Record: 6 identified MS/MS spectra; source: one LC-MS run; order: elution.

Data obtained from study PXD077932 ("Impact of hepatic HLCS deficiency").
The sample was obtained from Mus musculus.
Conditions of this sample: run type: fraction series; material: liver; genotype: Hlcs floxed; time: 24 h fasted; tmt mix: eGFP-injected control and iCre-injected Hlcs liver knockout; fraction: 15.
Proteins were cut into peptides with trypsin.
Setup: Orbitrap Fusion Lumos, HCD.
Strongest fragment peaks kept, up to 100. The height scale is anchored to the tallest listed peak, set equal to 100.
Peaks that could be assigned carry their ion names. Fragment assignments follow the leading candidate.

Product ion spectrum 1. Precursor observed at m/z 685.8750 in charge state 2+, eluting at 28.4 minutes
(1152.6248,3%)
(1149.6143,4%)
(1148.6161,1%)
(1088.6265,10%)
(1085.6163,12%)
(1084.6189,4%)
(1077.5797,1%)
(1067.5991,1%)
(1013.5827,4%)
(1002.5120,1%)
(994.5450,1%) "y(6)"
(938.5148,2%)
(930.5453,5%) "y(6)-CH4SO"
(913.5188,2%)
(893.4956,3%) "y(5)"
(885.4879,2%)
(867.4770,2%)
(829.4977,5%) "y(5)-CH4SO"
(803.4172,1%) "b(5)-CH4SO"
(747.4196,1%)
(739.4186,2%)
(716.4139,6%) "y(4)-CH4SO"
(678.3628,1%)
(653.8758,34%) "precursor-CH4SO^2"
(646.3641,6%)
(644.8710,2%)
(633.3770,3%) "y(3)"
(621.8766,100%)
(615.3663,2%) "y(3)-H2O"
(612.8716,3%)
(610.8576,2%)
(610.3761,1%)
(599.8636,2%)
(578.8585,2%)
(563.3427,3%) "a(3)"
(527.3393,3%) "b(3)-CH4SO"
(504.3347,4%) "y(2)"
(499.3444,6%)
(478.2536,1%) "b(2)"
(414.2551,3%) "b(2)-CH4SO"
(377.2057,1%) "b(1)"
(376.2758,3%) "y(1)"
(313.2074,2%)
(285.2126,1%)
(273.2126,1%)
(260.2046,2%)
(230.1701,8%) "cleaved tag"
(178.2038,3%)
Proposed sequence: (+229.16)-M(+15.99)TIM(+15.99)EQK(+229.16)
Reliability: 90%
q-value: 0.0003; Measured neutral mass: 1369.735 Da

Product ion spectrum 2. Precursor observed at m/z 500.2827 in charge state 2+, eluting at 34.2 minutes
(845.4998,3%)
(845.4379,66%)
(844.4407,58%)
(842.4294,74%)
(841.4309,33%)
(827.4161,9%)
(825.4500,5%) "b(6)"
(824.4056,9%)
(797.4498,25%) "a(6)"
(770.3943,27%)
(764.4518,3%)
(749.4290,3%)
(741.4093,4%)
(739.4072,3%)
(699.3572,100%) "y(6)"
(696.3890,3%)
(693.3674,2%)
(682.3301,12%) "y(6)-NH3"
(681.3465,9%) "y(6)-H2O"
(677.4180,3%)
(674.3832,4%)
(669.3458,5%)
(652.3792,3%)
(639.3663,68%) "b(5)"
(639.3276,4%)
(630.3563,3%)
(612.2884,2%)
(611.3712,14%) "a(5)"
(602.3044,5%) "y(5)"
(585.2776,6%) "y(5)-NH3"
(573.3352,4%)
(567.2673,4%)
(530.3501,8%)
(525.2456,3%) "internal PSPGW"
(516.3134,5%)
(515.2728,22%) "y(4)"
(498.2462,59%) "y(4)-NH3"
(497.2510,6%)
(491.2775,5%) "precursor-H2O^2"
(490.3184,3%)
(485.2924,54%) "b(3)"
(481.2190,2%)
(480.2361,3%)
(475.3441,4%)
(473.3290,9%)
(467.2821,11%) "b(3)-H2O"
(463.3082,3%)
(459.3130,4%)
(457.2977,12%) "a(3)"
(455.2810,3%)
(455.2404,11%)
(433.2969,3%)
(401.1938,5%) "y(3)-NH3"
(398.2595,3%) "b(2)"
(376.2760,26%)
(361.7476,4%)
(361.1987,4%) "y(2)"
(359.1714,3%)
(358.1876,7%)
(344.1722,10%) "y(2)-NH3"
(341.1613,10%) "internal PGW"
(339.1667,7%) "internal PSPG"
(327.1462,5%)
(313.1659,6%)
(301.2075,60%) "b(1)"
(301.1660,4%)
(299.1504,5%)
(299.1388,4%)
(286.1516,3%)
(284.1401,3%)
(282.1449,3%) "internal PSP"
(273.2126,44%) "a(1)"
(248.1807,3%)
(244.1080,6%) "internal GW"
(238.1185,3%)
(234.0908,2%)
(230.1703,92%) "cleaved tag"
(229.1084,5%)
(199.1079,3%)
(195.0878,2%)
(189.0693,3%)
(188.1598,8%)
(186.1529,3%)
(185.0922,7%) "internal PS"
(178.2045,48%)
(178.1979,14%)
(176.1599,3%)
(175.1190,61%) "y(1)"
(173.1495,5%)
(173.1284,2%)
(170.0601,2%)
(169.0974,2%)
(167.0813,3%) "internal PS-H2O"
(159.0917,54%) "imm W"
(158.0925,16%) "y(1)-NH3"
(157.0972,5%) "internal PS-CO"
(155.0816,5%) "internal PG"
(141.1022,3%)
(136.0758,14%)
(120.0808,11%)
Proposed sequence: (+229.16)-APSPGWR
Reliability: 95%
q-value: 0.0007; Measured neutral mass: 998.551 Da

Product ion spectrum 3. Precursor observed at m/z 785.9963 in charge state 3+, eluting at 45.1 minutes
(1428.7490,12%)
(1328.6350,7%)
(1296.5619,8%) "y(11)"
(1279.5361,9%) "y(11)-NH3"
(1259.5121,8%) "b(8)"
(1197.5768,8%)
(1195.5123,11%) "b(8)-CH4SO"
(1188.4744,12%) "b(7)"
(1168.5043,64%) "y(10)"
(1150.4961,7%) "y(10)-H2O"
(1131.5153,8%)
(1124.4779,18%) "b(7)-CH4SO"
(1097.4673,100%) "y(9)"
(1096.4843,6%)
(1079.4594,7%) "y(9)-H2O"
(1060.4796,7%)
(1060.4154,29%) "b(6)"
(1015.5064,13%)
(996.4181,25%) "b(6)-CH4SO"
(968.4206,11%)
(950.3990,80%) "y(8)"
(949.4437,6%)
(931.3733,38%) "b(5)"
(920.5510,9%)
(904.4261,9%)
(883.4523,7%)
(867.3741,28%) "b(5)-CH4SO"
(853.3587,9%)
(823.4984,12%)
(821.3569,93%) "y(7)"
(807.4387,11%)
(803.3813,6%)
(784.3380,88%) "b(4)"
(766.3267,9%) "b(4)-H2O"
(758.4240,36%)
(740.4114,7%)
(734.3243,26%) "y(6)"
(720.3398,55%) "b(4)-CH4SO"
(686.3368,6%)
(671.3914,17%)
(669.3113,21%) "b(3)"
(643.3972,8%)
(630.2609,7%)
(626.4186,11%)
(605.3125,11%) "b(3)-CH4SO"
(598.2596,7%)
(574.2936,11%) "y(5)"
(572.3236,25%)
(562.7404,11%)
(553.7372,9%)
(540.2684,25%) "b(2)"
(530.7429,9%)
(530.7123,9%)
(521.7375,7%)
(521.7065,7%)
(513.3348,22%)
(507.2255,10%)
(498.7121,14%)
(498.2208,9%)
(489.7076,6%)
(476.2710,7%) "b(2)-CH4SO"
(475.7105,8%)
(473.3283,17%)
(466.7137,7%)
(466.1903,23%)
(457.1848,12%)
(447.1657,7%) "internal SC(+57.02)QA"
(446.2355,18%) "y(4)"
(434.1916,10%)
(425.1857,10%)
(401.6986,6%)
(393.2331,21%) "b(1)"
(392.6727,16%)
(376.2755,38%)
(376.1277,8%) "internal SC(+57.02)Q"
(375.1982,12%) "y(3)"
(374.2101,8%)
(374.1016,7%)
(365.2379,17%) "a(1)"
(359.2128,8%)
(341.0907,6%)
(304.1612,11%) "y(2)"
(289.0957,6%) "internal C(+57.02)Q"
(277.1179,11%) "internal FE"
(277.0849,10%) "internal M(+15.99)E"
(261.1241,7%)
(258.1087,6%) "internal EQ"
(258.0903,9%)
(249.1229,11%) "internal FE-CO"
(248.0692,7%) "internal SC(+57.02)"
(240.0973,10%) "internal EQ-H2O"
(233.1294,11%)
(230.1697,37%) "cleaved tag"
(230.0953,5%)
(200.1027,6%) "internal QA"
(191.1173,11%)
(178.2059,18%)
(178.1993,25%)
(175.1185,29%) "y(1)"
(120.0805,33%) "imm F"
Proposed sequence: (+229.16)-YM(+15.99)EDM(+15.99)EQAFESC(+57.02)QAAER
Reliability: 99%
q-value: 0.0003; Measured neutral mass: 2354.967 Da

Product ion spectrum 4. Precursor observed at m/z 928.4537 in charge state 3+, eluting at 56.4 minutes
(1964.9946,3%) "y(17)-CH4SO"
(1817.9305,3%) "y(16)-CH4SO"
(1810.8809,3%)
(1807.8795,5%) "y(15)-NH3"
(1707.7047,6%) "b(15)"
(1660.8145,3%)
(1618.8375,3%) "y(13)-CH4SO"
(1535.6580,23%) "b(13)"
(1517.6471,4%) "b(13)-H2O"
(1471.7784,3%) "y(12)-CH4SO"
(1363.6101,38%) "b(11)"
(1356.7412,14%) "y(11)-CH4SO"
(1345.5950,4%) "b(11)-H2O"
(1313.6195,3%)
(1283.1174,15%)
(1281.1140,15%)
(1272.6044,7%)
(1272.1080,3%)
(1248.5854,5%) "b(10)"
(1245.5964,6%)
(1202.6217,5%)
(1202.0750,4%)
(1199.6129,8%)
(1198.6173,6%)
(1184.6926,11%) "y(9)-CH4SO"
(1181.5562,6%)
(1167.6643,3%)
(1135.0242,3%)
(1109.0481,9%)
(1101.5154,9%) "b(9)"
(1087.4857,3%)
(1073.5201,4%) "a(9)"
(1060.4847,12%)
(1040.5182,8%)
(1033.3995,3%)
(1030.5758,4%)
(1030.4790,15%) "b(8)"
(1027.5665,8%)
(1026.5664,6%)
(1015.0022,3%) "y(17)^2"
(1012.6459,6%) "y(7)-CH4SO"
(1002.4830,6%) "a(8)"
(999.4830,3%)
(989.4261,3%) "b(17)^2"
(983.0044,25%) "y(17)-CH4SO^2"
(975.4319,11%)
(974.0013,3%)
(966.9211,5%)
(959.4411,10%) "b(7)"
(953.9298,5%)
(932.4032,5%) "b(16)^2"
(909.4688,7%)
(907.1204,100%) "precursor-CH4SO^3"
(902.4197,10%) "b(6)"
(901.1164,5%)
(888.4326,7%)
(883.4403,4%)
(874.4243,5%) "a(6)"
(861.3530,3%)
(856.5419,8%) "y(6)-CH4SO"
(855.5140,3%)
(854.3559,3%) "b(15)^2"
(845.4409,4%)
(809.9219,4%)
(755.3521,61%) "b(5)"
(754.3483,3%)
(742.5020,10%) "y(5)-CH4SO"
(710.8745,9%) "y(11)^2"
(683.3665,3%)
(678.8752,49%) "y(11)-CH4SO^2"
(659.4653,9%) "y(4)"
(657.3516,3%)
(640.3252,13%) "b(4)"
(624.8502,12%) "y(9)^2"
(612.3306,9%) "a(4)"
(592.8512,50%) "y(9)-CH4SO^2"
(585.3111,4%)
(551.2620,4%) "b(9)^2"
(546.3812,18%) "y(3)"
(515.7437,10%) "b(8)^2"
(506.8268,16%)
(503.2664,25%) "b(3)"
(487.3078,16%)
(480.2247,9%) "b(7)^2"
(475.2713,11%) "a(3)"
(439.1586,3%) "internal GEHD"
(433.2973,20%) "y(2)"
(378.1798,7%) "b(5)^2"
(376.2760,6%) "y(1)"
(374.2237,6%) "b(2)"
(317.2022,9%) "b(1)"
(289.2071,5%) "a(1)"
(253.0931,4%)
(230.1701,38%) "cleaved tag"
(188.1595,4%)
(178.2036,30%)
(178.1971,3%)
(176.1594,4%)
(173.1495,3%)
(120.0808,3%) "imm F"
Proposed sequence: (+229.16)-SGEHDFGAAFDGDGDRNM(+15.99)ILGK(+229.16)
Reliability: 99%
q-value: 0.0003; Measured neutral mass: 2782.339 Da

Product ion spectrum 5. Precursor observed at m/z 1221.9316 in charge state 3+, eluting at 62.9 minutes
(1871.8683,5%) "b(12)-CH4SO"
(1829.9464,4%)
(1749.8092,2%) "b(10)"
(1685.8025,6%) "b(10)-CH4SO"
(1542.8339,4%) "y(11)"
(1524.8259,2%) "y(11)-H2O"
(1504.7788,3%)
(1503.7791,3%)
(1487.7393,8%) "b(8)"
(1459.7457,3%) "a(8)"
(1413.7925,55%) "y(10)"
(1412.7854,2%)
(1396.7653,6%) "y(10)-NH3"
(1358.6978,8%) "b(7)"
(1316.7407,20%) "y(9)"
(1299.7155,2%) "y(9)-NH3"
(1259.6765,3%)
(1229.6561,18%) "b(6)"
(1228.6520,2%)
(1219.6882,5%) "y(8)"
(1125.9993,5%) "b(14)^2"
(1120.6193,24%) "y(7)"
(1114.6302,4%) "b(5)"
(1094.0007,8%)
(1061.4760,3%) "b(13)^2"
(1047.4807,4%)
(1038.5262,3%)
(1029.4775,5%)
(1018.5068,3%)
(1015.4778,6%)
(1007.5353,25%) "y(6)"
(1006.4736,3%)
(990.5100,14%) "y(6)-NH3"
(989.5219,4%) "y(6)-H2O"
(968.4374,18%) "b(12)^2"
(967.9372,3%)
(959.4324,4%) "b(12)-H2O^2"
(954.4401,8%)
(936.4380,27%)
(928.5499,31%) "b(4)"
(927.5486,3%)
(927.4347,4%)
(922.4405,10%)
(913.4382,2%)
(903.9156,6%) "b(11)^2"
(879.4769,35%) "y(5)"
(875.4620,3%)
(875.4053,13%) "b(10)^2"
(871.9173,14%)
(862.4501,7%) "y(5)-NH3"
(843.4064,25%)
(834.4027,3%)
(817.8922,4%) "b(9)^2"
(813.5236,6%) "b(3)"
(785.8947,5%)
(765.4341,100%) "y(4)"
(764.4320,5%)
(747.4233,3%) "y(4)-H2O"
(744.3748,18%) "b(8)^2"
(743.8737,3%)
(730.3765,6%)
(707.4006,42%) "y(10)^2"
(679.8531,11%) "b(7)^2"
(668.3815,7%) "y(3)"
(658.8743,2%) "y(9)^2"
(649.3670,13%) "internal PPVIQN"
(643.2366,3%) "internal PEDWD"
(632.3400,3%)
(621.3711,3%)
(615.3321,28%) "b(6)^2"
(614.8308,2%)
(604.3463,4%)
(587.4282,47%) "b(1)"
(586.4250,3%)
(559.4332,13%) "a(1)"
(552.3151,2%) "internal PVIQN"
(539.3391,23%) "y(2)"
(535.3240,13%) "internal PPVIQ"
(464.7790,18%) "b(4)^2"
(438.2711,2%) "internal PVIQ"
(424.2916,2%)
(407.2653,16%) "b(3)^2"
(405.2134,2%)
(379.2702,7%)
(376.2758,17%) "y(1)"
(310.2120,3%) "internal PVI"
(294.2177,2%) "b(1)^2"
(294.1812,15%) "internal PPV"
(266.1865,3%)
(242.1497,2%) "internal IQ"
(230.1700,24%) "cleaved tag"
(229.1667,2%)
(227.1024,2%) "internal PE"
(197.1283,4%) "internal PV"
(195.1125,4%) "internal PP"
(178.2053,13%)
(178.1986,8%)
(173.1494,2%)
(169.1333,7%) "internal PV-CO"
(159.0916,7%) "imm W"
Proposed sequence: (+229.16)-K(+229.16)PEDWDEEM(+15.99)DGEWEPPVIQNPEYK(+229.16)
Reliability: 99%
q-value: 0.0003; Measured neutral mass: 3662.773 Da

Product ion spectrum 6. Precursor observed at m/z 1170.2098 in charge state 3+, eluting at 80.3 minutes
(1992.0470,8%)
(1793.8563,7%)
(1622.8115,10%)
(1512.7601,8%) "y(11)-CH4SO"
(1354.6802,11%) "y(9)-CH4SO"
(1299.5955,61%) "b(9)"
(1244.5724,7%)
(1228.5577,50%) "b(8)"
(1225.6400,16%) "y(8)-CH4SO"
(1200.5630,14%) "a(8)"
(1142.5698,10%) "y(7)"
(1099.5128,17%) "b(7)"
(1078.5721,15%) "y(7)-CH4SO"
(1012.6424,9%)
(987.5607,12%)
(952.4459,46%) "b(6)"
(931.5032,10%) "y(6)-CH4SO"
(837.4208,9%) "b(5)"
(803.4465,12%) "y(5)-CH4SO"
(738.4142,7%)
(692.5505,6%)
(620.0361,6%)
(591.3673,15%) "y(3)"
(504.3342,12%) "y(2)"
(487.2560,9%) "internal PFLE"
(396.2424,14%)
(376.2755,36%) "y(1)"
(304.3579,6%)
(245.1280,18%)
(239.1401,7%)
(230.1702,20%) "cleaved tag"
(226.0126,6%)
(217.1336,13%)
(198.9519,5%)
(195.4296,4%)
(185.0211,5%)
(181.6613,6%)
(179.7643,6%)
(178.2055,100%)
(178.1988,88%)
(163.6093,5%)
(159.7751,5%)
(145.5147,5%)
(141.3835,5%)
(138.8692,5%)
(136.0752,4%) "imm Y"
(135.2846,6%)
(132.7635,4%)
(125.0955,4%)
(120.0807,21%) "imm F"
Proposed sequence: (+229.16)-SVYEEDFEAPFLEM(+15.99)SAEFFQM(+15.99)ESQK(+229.16)
Reliability: 90%
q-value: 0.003; Measured neutral mass: 3507.608 Da